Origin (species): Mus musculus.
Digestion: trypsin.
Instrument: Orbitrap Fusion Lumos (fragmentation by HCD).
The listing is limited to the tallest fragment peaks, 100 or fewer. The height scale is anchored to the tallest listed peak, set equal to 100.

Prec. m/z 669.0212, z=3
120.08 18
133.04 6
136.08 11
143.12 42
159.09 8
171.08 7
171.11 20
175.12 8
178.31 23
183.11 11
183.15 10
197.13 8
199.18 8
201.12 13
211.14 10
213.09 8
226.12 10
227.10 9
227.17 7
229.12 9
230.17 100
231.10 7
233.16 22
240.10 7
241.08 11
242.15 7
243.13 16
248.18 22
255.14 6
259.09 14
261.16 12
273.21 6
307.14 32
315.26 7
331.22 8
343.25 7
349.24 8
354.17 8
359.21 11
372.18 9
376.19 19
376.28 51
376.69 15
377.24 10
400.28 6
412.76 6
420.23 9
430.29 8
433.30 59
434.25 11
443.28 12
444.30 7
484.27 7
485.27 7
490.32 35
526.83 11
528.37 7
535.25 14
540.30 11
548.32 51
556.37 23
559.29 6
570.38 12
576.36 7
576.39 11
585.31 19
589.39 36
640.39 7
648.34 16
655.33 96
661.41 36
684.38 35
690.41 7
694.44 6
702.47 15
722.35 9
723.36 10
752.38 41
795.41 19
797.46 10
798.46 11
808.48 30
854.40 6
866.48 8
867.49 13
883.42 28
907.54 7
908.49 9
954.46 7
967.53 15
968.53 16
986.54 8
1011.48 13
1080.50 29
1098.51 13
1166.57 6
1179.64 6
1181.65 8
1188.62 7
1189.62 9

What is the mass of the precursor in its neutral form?
In daltons, 2004.042, from (m/z − 1.00728) × 3.

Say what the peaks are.
y1+ +K(tmt)	376.28
y2+ +G	433.30
y3+ +D	548.32
y4+ +L	661.41
y5+ +F	808.48
y6+ +V	907.54
b1+ +(tmt)-F	377.24
b2+ +Y	540.30
b3+ +D	655.33
b4+ +P	752.38
b5+ +M	883.42
b6+ +A	954.46
b7+ +G	1011.48
b8+ +S	1098.51
b8-H2O+	1080.50
a1+	349.24
internal FLD	376.19
imm. F	120.08
imm. Y	136.08
tag ion	230.17

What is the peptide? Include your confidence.
(tmt)-FYDPMAGSVFLDGK(tmt)
Confidence in the match: near certain, 99%
Lower-ranked matches: none

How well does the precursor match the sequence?
Error in ppm: -0.7 (calculated m/z 669.0217).

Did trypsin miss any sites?
There are none.

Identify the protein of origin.
ATP-dependent translocase ABCB1 (Abcb1a, P21447), residues 1082 to 1095 (other genes whose proteins hold it: 1).